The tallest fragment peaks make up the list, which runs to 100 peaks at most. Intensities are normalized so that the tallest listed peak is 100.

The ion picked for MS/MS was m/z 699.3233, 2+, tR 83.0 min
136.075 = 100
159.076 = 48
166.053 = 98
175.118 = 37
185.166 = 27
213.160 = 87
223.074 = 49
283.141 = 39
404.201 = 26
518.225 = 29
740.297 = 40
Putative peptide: VLYPANPAAYDGM[+15.9949] (confidence 90%)
PTMs: oxidation on M13
Calculated mass: 1396.6333 Da
Precursor mass error: -0.9 ppm
Bond coverage: 4 of 12
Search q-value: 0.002
Neutral mass: 1396.632 Da
Peak labels: 136.075 [imm(Y)], 159.076 [y2-CH4SO+], 166.053 [y1+], 185.166 [a2+], 213.160 [b2+], 223.074 [y2+], 283.141 [PAN internal], 518.225 [PAAYD internal], 740.297 [y7+]

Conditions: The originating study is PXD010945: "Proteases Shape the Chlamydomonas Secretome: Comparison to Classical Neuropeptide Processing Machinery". Sample: Chlamydomonas reinhardtii. Recorded for this sample: material: soluble secretome of mating gametes; extract: SDS-PAGE gel slice, tryptic digest. Proteins were proteolysed with trypsin. Instrument used: Orbitrap Fusion.